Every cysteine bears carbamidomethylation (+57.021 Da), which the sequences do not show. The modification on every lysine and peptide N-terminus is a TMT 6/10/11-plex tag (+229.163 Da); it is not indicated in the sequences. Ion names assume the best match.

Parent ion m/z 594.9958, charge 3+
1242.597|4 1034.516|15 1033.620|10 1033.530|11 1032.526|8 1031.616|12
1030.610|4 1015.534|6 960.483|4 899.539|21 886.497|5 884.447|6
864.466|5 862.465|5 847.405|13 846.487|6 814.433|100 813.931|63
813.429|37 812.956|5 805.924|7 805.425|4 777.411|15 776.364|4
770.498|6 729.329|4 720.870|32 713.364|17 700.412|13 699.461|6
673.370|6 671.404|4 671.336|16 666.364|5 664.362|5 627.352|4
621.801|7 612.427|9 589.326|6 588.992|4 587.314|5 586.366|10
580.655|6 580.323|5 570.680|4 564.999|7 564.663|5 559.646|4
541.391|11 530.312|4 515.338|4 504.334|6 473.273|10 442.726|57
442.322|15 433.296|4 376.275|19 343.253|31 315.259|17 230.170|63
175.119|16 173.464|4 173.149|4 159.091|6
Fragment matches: nothing assigned
Proposed sequence: no reliable match
Precursor neutral mass: 1781.966 Da

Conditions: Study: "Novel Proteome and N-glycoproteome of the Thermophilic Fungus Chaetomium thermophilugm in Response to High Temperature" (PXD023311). Sample origin: Thermochaetoides thermophila. Conditions of this sample: strain: CGMCC 3.17990; material: mycelium; medium: CCM medium; time: 3 days growth; temperature: 30, 50 and 55 °C mixed in one TMT set; fraction: 8. The proteins were cleaved with trypsin. Fragment spectra were generated by HCD and measured on Q Exactive Plus.